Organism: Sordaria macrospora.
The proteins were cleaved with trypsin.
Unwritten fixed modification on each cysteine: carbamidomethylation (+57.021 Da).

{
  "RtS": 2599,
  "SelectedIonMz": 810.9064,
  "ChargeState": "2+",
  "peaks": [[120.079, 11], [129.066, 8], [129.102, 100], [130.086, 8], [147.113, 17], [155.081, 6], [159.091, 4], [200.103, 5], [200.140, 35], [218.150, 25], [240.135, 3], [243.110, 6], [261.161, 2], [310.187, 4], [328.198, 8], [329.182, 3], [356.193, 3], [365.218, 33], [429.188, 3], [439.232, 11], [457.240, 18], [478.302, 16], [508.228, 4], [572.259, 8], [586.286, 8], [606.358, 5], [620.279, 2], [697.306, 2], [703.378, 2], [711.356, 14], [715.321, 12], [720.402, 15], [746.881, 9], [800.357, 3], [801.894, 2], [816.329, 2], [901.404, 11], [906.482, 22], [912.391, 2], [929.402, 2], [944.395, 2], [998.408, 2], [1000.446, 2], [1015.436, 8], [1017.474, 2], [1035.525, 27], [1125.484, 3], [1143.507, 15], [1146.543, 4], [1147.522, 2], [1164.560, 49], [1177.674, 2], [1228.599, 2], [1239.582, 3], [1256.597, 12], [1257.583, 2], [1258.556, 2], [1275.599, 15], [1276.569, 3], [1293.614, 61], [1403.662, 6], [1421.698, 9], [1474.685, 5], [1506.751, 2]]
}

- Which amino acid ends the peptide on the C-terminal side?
  It is lysine (K).

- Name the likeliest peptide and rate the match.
  GAAKEEEWNQLFAK
Certainty: 0.99

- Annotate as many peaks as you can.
  120.079 Imm-F, 129.066 b2+, 129.102 y1-H2O+, 130.086 y1-NH3+, 147.113 y1+, 159.091 Imm-W, 200.103 b3+, 200.140 y2-H2O+, 218.150 y2+, 243.110 int NQ, 261.161 int LF, 310.187 b4-H2O+, 328.198 b4+, 329.182 int AKE, 356.193 int NQL, 365.218 y3+, 429.188 int WNQ, 439.232 b5-H2O+, 457.240 b5+, 478.302 y4+, 508.228 b9++, 572.259 b10++, 586.286 b6+, 606.358 y5+, 620.279 b11-NH3++, 697.306 b7-H2O+, 703.378 y6-NH3+, 711.356 y11++, 715.321 b7+, 720.402 y6+, 746.881 y12++, 801.894 precursor-H2O++, 901.404 b8+, 906.482 y7+, 998.408 b9-NH3+, 1015.436 b9+, 1035.525 y8+, 1125.484 b10-H2O+, 1143.507 b10+, 1146.543 y9-H2O+, 1147.522 y9-NH3+, 1164.560 y9+, 1228.599 a11+, 1239.582 b11-NH3+, 1256.597 b11+, 1275.599 y10-H2O+, 1276.569 y10-NH3+, 1293.614 y10+, 1403.662 b12+, 1421.698 y11+, 1474.685 b13+

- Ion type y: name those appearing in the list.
  y1, y2, y3, y4, y5, y6, y7, y8, y9, y10, y11 and y12.

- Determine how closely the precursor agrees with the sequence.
  Since the calculated m/z is 810.9045, the error works out to +2.4 ppm.

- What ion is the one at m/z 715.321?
  For m/z 715.321, the assignment is b7+: the first 7 residues (GAAKEEE), charge 1+.

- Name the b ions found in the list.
  b2, b3, b4, b5, b6, b7, b8, b9, b10, b11, b12 and b13.